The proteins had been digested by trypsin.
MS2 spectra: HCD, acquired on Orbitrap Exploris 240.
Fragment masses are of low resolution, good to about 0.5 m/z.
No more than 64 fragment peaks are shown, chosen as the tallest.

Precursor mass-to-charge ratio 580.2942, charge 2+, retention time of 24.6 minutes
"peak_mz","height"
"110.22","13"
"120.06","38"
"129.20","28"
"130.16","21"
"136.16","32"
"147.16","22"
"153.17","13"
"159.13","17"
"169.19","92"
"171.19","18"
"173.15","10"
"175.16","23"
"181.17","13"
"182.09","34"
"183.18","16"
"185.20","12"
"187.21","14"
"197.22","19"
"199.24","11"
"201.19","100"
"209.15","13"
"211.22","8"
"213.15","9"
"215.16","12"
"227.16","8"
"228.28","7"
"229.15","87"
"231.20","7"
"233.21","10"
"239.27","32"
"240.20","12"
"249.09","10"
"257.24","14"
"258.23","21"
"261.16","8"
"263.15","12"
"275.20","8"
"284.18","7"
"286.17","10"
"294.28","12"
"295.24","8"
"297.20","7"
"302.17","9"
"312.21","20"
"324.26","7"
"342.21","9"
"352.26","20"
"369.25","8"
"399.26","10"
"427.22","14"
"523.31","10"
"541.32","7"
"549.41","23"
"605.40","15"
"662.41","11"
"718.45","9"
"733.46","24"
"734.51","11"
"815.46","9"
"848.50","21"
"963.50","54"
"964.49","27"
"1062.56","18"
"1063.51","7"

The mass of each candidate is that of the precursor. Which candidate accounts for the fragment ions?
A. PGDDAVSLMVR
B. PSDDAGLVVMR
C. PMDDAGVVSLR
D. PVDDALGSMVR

Answer: D
Ion matches (b and y): 4 for A, 3 for B, 3 for C and 11 for D.

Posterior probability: 99%
Peak identities: [(169.19, "a2"), (963.50, "y9"), (964.49, "y9 isotope"), (733.46, "y7"), (175.16, "y1"), (549.41, "y5"), (848.50, "y8"), (312.21, "b3"), (197.22, "b2"), (1062.56, "y10"), (427.22, "b4"), (257.24, "y2-NH3"), (294.28, "b3-H2O"), (662.41, "y6"), (734.51, "y7 isotope"), (399.26, "a4"), (275.20, "y5^2"), (1063.51, "y10 isotope"), (284.18, "a3")]